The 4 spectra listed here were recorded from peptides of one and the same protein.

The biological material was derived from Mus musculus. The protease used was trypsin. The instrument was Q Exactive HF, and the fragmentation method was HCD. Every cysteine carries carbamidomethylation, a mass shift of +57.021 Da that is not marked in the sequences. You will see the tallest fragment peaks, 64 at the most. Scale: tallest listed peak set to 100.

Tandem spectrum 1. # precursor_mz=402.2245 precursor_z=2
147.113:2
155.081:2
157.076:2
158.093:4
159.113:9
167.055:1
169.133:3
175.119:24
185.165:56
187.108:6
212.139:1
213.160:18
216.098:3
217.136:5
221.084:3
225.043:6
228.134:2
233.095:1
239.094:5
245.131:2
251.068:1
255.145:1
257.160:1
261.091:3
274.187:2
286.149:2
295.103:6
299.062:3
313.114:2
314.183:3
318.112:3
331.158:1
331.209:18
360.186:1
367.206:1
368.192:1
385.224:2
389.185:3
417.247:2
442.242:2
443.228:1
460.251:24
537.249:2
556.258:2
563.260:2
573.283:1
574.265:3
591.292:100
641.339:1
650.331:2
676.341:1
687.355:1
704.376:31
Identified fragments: y(1) +R = 175.119, y(2) +V = 274.187, y(3) +G = 331.209, y(4) +E = 460.251, y(5) +M = 591.292, y(6) +L = 704.376, b(2) +VL = 213.160, y(1)-NH3 = 158.093, y(2)-NH3 = 257.160, y(3)-NH3 = 314.183, y(4)-H2O = 442.242, y(4)-NH3 = 443.228, y(5)-H2O = 573.283, y(5)-NH3 = 574.265, y(6)-NH3 = 687.355, a(2) = 185.165, internal LM-CO = 217.136, internal ME-CO = 233.095, internal LM = 245.131, internal ME = 261.091, internal MEG = 318.112
Likeliest peptide: VLMEGVR, 99%

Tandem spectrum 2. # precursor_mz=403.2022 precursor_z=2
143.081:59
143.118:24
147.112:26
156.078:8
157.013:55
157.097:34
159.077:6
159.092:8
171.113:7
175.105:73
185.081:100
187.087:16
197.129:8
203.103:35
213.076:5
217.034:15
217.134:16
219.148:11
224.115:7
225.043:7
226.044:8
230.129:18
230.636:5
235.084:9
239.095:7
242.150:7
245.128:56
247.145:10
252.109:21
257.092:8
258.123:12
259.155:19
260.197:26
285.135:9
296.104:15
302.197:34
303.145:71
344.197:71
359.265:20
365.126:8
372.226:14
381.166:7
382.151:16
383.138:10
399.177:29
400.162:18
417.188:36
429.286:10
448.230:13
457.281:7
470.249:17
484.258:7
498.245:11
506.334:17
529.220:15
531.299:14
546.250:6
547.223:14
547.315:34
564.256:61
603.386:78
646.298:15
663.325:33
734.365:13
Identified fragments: y(2) +HF = 303.145, y(3) +N = 417.188, y(4) +F = 564.256, y(5) +V = 663.325, y(6) +A = 734.365, b(2) +AA = 143.081, b(3) +V = 242.150, y(2)-H2O = 285.135, y(3)-H2O = 399.177, y(3)-NH3 = 400.162, y(4)-H2O = 546.250, y(5)-NH3 = 646.298, internal VFNH = 498.245
Likeliest peptide: AAVFNHF, 99%

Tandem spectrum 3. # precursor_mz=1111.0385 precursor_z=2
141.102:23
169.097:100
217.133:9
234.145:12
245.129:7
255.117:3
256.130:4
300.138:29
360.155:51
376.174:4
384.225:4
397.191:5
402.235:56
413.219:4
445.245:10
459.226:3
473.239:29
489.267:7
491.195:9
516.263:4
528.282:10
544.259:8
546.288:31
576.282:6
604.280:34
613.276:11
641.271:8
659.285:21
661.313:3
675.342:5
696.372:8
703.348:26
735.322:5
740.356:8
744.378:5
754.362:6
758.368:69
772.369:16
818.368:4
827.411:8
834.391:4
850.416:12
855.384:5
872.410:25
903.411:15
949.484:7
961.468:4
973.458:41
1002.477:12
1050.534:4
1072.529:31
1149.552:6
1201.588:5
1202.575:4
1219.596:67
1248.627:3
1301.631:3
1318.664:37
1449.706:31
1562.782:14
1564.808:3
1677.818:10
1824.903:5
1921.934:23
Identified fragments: y(2) +SK = 234.145, y(4) +PA = 402.235, y(5) +S = 489.267, y(6) +G = 546.288, y(7) +D = 661.313, y(8) +P = 758.368, y(9) +N = 872.410, y(10) +T = 973.458, y(11) +V = 1072.529, y(12) +F = 1219.596, y(13) +V = 1318.664, y(14) +M = 1449.706, y(15) +L = 1562.782, y(16) +D = 1677.818, y(18) +PF = 1921.934, y(18)^2 = 961.468, b(2) +PA = 169.097, b(3) +M = 300.138, b(4) +P = 397.191, b(5) +F = 544.259, b(6) +D = 659.285, b(7) +L = 772.369, b(8) +M = 903.411, b(9) +V = 1002.477, b(10) +F = 1149.552, b(11) +V = 1248.627, y(4)-H2O = 384.225, y(6)-H2O = 528.282, y(8)-H2O = 740.356, y(9)-NH3 = 855.384, y(12)-H2O = 1201.588, y(12)-NH3 = 1202.575, y(13)-NH3 = 1301.631, b(6)-H2O = 641.271, b(7)-H2O = 754.362, a(2) = 141.102, a(5) = 516.263, a(7) = 744.378, internal PF-CO = 217.133, internal PF = 245.129, internal SPA = 256.130, internal PFD = 360.155, internal DLMV = 459.226, internal PFDL = 473.239, internal MPFD = 491.195, internal PFDLM = 604.280, internal PFDLMV = 703.348
Likeliest peptide: PAMPFDLMVFVTNPDGSPASK, 99%

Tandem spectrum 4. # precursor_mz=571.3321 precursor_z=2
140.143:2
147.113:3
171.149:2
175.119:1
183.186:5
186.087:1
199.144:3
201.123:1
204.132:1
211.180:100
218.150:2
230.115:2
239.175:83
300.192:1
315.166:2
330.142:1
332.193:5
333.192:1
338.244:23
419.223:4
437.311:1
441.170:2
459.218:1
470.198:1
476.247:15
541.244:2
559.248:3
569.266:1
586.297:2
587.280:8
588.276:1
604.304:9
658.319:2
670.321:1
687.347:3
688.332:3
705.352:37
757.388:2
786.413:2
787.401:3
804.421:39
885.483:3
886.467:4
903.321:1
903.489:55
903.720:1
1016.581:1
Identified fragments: y(1) +K = 147.113, y(2) +A = 218.150, y(3) +N = 332.193, y(4) +S = 419.223, y(5) +G = 476.247, y(6) +Q = 604.304, y(7) +T = 705.352, y(8) +V = 804.421, y(9) +V = 903.489, y(10) +L = 1016.581, b(2) +(+26.02)-VL = 239.175, b(3) +V = 338.244, b(4) +V = 437.311, y(2)-NH3 = 201.123, y(3)-NH3 = 315.166, y(5)-NH3 = 459.218, y(5)-NH3^2 = 230.115, y(6)-H2O = 586.297, y(6)-NH3 = 587.280, y(7)-H2O = 687.347, y(7)-NH3 = 688.332, y(8)-H2O = 786.413, y(8)-NH3 = 787.401, y(9)-H2O = 885.483, y(9)-NH3 = 886.467, a(2) = 211.180, internal VV-CO = 171.149, internal QG = 186.087, internal VV = 199.144, internal VVT = 300.192, internal GSNA = 330.142
Likeliest peptide: (+26.02)-VLVVTQGSNAK, 85%

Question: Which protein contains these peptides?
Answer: Complement C3 (C3, P01027).